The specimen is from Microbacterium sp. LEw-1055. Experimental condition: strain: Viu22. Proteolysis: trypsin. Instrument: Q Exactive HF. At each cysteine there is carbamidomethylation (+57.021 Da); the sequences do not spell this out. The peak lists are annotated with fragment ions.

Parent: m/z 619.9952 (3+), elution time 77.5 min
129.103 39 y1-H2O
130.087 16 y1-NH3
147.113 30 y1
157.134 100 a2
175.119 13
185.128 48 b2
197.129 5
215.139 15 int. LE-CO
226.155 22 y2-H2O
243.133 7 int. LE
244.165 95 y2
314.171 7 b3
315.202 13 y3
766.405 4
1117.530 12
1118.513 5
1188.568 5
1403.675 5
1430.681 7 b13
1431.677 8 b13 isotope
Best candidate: ALEIAQAARFDDELAPK (90%)
PTMs: none; Formula: C82H132N22O27; Error: +0.3 ppm; Intensity explained: 89%; Neutral mass: 1856.964 Da; Order not shown by the fragments: A1-L2, I4-E13